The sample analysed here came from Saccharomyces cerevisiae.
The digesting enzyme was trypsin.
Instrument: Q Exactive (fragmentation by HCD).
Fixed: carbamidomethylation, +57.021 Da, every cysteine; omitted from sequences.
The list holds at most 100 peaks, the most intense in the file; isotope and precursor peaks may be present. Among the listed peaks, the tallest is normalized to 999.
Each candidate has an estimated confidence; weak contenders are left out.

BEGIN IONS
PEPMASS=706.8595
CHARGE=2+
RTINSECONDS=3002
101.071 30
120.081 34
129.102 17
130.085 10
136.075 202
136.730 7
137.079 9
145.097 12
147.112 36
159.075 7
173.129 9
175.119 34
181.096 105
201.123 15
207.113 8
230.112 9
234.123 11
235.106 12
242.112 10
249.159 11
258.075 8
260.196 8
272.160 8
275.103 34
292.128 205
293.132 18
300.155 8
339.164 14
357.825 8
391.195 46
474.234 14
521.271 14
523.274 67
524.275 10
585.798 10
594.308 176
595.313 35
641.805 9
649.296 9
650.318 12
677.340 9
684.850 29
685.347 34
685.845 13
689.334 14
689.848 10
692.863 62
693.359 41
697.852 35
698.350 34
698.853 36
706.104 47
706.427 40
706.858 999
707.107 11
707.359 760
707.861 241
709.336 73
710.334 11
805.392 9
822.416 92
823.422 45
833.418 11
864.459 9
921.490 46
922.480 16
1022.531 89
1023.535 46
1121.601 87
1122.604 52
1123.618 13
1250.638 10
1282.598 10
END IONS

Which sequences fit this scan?
NYISLIDWFNK - 95%

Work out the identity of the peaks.
  147.112 y1
  594.308 y4
  709.336 y5
  822.416 y6
  1022.531 y8
  391.195 b3
  129.102 y1-H2O
  130.085 y1-NH3
  805.392 y6-NH3
  697.852 precursor-H2O^2
  173.129 internal-IS-CO
  201.123 internal-IS
  120.081 immonium F
  136.075 immonium Y
  137.079 immonium Y M+1
  595.313 y4 M+1
  698.350 precursor-H2O^2 M+1
  698.853 precursor-H2O^2 M+2
  710.334 y5 M+1
  823.422 y6 M+1
  1023.535 y8 M+1

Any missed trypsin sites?
Missed sites: 0.

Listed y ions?
y1, y4, y5, y6 and y8.

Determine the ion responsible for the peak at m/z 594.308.
The signal at m/z 594.308 is annotated y4: the last 4 residues (WFNK), charge 1+.

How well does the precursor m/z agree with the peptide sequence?
Error -6.5 ppm vs. calculated m/z 706.8641.